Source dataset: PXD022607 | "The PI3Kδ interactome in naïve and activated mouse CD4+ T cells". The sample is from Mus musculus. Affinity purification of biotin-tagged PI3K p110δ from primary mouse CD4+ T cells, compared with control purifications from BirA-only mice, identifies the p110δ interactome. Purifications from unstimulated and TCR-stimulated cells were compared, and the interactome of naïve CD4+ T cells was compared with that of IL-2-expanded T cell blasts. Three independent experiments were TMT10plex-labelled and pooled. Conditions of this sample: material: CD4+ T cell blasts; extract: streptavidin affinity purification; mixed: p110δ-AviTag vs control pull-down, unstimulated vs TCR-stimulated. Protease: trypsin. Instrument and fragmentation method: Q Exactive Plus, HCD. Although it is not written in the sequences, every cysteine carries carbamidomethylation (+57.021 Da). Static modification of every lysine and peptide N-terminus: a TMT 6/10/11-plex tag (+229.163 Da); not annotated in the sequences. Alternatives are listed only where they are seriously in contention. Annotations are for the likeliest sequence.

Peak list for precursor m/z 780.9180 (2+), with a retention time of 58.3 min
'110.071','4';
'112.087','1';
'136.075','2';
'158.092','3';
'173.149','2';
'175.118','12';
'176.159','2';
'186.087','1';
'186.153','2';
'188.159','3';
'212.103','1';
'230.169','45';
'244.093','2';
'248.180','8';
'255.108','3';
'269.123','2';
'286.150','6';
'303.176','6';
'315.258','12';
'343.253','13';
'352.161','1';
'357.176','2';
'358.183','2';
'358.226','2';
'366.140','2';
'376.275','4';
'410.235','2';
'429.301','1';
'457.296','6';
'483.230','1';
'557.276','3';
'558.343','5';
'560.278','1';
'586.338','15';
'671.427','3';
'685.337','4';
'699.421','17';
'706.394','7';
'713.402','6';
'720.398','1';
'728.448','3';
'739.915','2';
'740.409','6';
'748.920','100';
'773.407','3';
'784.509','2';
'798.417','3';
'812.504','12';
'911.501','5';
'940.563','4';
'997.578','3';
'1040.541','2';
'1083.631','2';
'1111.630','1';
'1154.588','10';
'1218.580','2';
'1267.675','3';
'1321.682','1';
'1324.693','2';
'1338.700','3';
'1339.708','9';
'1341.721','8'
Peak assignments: 175.118 = y1 +R, 303.176 = y2 +Q, 1218.580 = y10, 343.253 = b1 +I, 457.296 = b2 +N, 586.338 = b3 +E, 699.421 = b4 +L, 812.504 = b5 +I, 940.563 = b6 +Q, 997.578 = b7 +G, 1111.630 = b8 +N, 158.092 = y1-NH3, 286.150 = y2-NH3, 557.276 = y5-CH4SO, 685.337 = y6-CH4SO, 798.417 = y7-CH4SO, 911.501 = y8-CH4SO, 1040.541 = y9-CH4SO, 1154.588 = y10-CH4SO, 315.258 = a1, 429.301 = a2, 558.343 = a3, 671.427 = a4, 784.509 = a5, 1083.631 = a8, 748.920 = prec-CH4SO²⁺, 357.176 = int NEL, 112.087 = R-NH3 immonium, 230.169 = intact tag
Suggested sequence: INELIQGNM[+15.9949]QR (prob. 99%)
Molecular formula: C62[13C]4H114N19[15N]O21S
Precursor error: -5.0 ppm
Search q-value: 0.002
Organism: Mus musculus
Order taken from the database: none